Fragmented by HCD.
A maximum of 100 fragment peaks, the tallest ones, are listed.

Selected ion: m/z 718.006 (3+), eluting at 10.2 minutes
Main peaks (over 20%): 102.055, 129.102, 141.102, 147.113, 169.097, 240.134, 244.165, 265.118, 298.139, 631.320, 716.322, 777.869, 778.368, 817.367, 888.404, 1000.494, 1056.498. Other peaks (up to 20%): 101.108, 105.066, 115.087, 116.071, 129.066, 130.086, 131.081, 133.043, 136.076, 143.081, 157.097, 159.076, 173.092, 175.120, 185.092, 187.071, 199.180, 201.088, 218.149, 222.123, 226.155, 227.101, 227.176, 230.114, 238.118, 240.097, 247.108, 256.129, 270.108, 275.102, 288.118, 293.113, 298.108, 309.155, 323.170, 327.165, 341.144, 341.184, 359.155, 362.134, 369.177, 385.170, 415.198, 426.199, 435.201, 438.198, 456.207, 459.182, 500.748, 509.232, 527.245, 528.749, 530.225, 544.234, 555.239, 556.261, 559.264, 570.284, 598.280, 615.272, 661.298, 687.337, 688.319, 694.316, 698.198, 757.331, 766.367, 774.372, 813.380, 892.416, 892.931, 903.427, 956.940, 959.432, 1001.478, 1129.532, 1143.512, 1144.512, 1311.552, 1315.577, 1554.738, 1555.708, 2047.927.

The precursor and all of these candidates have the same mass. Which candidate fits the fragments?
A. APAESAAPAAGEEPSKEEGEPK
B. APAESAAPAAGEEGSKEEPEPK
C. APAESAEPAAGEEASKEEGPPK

A, namely APAESAAPAAGEEPSKEEGEPK. The number of matched b and y ions is 20 for A, 18 for B and 10 for C.

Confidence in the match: confident
Interpreted peaks: 169.097 is b2 | 141.102 is a2 | 244.165 is y2 | 240.134 is b3 | 129.102 is y1-H2O | 778.368 is y15++ isotope | 1000.494 is y9 | 298.139 is internal PAE | 102.055 is imm. E | 777.869 is y15++ | 147.113 is y1 | 527.245 is b6 | 369.177 is b4 | 226.155 is y2-H2O | 385.170 is internal PAES | 1129.532 is y10 | 230.114 is internal SAA | 555.239 is internal PAAGEE | 288.118 is internal AES | 270.108 is internal AES-H2O | 598.280 is b7 | 456.207 is b5 | 130.086 is y1-NH3 | 426.199 is internal PAAGE | 327.165 is internal SAAP | 509.232 is b6-H2O | 500.748 is y9++ | 813.380 is y16++ | 359.155 is internal AESA | 766.367 is b9 | 101.108 is imm. K | 688.319 is y6 | 1554.738 is y15 | 556.261 is y10-H2O++ | 903.427 is y8 | 892.416 is y18++ | 570.284 is a7 | 956.940 is y19++ | 559.264 is y5 | 438.198 is b5-H2O | 222.123 is b3-H2O